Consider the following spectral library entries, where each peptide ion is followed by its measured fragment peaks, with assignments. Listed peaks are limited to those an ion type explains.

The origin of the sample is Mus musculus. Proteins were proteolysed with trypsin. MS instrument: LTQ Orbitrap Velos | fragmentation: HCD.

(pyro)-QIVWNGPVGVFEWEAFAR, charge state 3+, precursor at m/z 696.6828
(155.082) 147 "int. GP"
(158.093) 66 "y1-NH3"
(159.092) 999 "Imm-W"
(175.119) 338 "y1"
(191.119) 64 "int. AF-CO"
(197.129) 162 "a2"
(219.112) 90 "int. AF"
(229.129) 121 "y2-NH3"
(246.157) 72 "y2"
(254.152) 139 "int. GPV"
(301.131) 138 "int. WN"
(324.192) 67 "b3"
(376.202) 69 "y3-NH3"
(387.169) 105 "int. WEA"
(393.228) 163 "y3"
(447.228) 61 "y4-NH3"
(464.262) 641 "y4"
(510.265) 233 "b4"
(575.290) 87 "y5-H2O"
(593.307) 446 "y5"
(681.344) 182 "b6"
(779.385) 568 "y6"
(890.407) 82 "y7-H2O"
(908.419) 286 "y7"
(1055.508) 380 "y8"
(1154.558) 64 "y9"
(1211.590) 251 "y10"
Conf.: 0.99

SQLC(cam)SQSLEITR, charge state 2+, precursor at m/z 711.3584
(101.071) 60 "Imm-Q"
(112.087) 56 "Imm-R-NH3"
(133.042) 75 "Imm-C(cam)"
(158.092) 155 "y1-NH3"
(173.129) 55 "int. SL-CO"
(175.119) 647 "y1"
(188.102) 52 "a2"
(197.129) 49 "int. IT-H2O"
(199.070) 113 "b2-NH3"
(201.122) 76 "int. SL"
(215.141) 56 "int. IT"
(216.098) 999 "b2"
(243.135) 50 "int. LE"
(274.122) 54 "int. LC(cam)"
(276.165) 105 "y2"
(312.155) 51 "b3-NH3"
(329.177) 151 "b3"
(389.252) 166 "y3"
(518.293) 111 "y4"
(718.409) 229 "y6"
(829.448) 48 "y7-NH3"
(846.475) 112 "y7"
(933.497) 401 "y8"
(1093.539) 373 "y9"
(1206.617) 254 "y10"
Conf.: 0.99

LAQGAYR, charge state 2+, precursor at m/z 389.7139
(84.045) 161 "Imm-Q-NH3"
(86.097) 999 "Imm-L/I"
(101.071) 212 "Imm-Q"
(112.088) 28 "Imm-R-NH3"
(129.067) 21 "int. GA"
(136.076) 282 "Imm-Y"
(157.133) 446 "a2"
(158.093) 82 "y1-NH3"
(175.119) 416 "y1"
(185.128) 139 "b2"
(186.088) 26 "int. QG"
(200.104) 39 "int. AQ"
(292.131) 30 "int. GAY"
(321.155) 108 "y2-NH3"
(338.183) 136 "y2"
(392.190) 31 "y3-NH3"
(409.221) 64 "y3"
(466.241) 272 "y4"
(577.274) 98 "y5-NH3"
(594.299) 134 "y5"
(665.333) 49 "y6"
Conf.: 0.99

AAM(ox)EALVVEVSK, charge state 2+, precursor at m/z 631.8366
(102.056) 207 "Imm-E"
(115.087) 238 "a2"
(129.102) 999 "y1-H2O"
(130.085) 295 "y1-NH3"
(143.082) 197 "b2"
(147.112) 605 "y1"
(216.135) 161 "y2-H2O"
(226.119) 175 "b3-CH4SO"
(234.145) 612 "y2"
(284.196) 140 "int. ALV"
(290.117) 134 "b3"
(328.188) 253 "int. VVE"
(333.216) 325 "y3"
(419.161) 150 "b4"
(444.237) 103 "y4-H2O"
(462.255) 255 "y4"
(561.329) 324 "y5"
(660.391) 206 "y6"
(773.467) 204 "y7"
(844.500) 239 "y8"
Conf.: 0.99